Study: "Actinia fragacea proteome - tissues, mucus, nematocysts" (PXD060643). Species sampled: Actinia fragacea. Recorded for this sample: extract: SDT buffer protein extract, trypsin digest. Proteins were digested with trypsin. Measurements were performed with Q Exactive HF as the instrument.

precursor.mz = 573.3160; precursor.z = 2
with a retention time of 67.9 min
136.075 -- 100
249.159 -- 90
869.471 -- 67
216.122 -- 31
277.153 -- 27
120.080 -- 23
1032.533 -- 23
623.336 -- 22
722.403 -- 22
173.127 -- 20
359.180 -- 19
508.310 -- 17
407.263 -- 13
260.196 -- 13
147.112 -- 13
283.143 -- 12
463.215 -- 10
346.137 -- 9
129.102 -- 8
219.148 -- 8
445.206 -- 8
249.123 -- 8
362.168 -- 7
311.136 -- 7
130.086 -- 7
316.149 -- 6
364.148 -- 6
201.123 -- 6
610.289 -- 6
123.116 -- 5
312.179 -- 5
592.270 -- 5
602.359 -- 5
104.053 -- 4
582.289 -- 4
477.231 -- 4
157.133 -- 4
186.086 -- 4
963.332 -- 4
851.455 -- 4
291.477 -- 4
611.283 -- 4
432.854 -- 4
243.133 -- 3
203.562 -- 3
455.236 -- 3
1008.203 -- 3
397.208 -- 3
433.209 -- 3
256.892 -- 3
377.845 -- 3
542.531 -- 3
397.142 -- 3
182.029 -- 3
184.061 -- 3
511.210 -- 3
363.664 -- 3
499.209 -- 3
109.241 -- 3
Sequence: IYFVDTFLK [0.99]
PTMs: none
Chemical formula: C58H84N10O14
Monoisotopic mass: 1144.6168 Da
Explained intensity: 72%
Bonds covered: 8 of 8
Protein: Lethal(2) giant larvae protein homolog 1-like isoform X1 (LOC116296285, A0A6P8I5D4)
Fragment matches: y1 at 147.112; y2 at 260.196; y3 at 407.263; y4 at 508.310; y5 at 623.336; y6 at 722.403; y7 at 869.471; y8 at 1032.533; b2 at 277.153; y1-H2O at 129.102; y1-NH3 at 130.086; y7-H2O at 851.455; a2 at 249.159; internal-TF at 249.123; internal-YF-CO at 283.143; internal-YF at 311.136; internal-VDT at 316.149; internal-DTF-H2O at 346.137; internal-FVD at 362.168; internal-DTF at 364.148; internal-FVDT at 463.215; internal-DTFL at 477.231; immonium F at 120.080; immonium Y at 136.075